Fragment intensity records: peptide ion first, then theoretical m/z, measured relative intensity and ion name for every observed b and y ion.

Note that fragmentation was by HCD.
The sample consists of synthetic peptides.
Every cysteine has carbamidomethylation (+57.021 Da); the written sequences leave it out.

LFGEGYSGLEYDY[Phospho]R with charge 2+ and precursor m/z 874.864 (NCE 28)
    175.12 ... 40 <y1>
    261.16 ... 250 <b2>
    318.18 ... 180 <b3>
    418.15 ... 390 <y2>
    447.22 ... 110 <b4>
    533.18 ... 140 <y3>
    651.76 ... 30 <y10++>
    667.31 ... 40 <b6>
    696.24 ... 280 <y4>
    744.79 ... 180 <y12++>
    818.32 ... 120 <y13++>
    825.28 ... 280 <y5>
    938.37 ... 160 <y6>
    995.39 ... 769 <y7>
    1082.42 ... 999 <y8>
    1245.48 ... 250 <y9>
    1302.50 ... 659 <y10>
    1431.55 ... 30 <y11>
    1488.57 ... 450 <y12>

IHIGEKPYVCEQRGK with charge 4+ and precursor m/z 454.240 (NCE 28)
    147.11 ... 57 <y1>
    244.65 ... 94 <y4++>
    251.15 ... 603 <b2>
    360.24 ... 19 <y3>
    364.23 ... 132 <b3>
    379.52 ... 415 <y9+++>
    389.19 ... 75 <y6++>
    421.26 ... 19 <b4>
    422.22 ... 94 <y10+++>
    438.72 ... 226 <y7++>
    469.76 ... 19 <b8++>
    484.24 ... 302 <y12+++>
    488.29 ... 75 <y4>
    519.29 ... 38 <b9++>
    520.25 ... 170 <y8++>
    521.94 ... 999 <y13+++>
    550.30 ... 113 <b5>
    556.62 ... 151 <b14+++>
    567.62 ... 490 <y14+++>
    568.78 ... 754 <y9++>
    599.31 ... 19 <b10++>
    617.34 ... 57 <y5>
    632.83 ... 75 <y10++>
    678.39 ... 38 <b6>
    697.35 ... 38 <y11++>
    725.86 ... 339 <y12++>
    777.37 ... 113 <y6>
    782.40 ... 38 <y13++>
    876.44 ... 57 <y7>
    1136.55 ... 19 <y9>

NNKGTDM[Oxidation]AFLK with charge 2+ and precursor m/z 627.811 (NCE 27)
    147.11 ... 120 <y1>
    260.20 ... 100 <y2>
    357.19 ... 390 <b3>
    407.27 ... 40 <y3>
    414.21 ... 40 <b4>
    478.30 ... 40 <y4>
    513.77 ... 10 <y9++>
    515.26 ... 20 <b5>
    570.79 ... 430 <y10++>
    625.34 ... 60 <y5>
    740.36 ... 70 <y6>
    841.41 ... 90 <y7>
    848.36 ... 20 <b8>
    898.43 ... 999 <y8>
    995.43 ... 70 <b9>
    1108.51 ... 50 <b10>
    1140.57 ... 20 <y10>

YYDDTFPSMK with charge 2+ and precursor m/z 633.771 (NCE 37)
    147.11 ... 110 <y1>
    278.15 ... 200 <y2>
    327.13 ... 40 <b2>
    365.19 ... 130 <y3>
    413.19 ... 40 <y7++>
    442.16 ... 10 <b3>
    462.24 ... 999 <y4>
    609.31 ... 100 <y5>
    710.35 ... 90 <y6>
    825.38 ... 80 <y7>
    940.41 ... 180 <y8>
    1103.47 ... 60 <y9>

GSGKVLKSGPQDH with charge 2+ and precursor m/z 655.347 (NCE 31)
    156.08 ... 999 <y1>
    271.10 ... 384 <y2>
    330.18 ... 230 <b4>
    429.25 ... 845 <b5>
    496.22 ... 230 <y4>
    542.33 ... 615 <b6>
    553.24 ... 384 <y5>
    554.81 ... 154 <y10++>
    577.81 ... 307 <b12++>
    583.32 ... 307 <y11++>
    626.84 ... 154 <y12++>
    640.27 ... 845 <y6>
    670.42 ... 154 <b7>
    757.46 ... 154 <b8>
    768.36 ... 538 <y7>
    881.45 ... 845 <y8>
    980.52 ... 692 <y9>
    1039.59 ... 154 <b11>
    1154.62 ... 538 <b12>

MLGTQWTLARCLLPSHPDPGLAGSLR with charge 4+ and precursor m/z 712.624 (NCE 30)
    175.12 ... 91 <y1>
    245.13 ... 303 <b2>
    302.15 ... 76 <b3>
    385.73 ... 136 <y8++>
    432.26 ... 45 <y4>
    491.77 ... 121 <y10++>
    503.29 ... 61 <y5>
    560.30 ... 76 <y11++>
    639.68 ... 45 <y18+++>
    652.34 ... 257 <y13++>
    677.37 ... 61 <y19+++>
    708.88 ... 61 <y14++>
    711.05 ... 106 <y20+++>
    765.43 ... 30 <y15++>
    770.45 ... 772 <y8>
    773.08 ... 272 <y21+++>
    815.77 ... 166 <y22+++>
    849.45 ... 121 <y23+++>
    868.46 ... 999 <y24+++>
    906.15 ... 197 <y25+++>
    982.53 ... 500 <y10>
    1015.55 ... 45 <y19++>
    1303.68 ... 76 <y13>

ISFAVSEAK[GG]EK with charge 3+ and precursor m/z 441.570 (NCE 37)
    147.11 ... 180 <y1>
    201.12 ... 300 <b2>
    276.16 ... 290 <y2>
    348.19 ... 210 <b3>
    419.23 ... 270 <b4>
    518.30 ... 949 <b5>
    589.33 ... 939 <y4>
    718.37 ... 320 <y5>
    805.41 ... 999 <y6>
    904.47 ... 300 <y7>
    975.51 ... 270 <y8>

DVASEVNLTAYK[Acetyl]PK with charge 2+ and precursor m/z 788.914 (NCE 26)
    147.11 ... 30 <y1>
    215.10 ... 589 <b2>
    244.17 ... 480 <y2>
    286.14 ... 390 <b3>
    373.17 ... 120 <b4>
    414.27 ... 390 <y3>
    502.21 ... 220 <b5>
    577.33 ... 240 <y4>
    601.28 ... 140 <b6>
    646.35 ... 20 <y11++>
    648.37 ... 340 <y5>
    681.87 ... 30 <y12++>
    715.33 ... 70 <b7>
    749.42 ... 819 <y6>
    828.41 ... 170 <b8>
    862.50 ... 330 <y7>
    929.46 ... 40 <b9>
    976.55 ... 999 <y8>
    1000.49 ... 30 <b10>
    1075.61 ... 639 <y9>
    1163.56 ... 30 <b11>
    1204.66 ... 280 <y10>
    1291.69 ... 380 <y11>
    1333.66 ... 30 <b12>
    1362.73 ... 210 <y12>

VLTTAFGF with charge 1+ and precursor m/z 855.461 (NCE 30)
    166.09 ... 585 <y1>
    213.16 ... 962 <b2>
    223.11 ... 524 <y2>
    314.21 ... 548 <b3>
    370.18 ... 999 <y3>
    441.21 ... 317 <y4>
    486.29 ... 853 <b5>
    542.26 ... 231 <y5>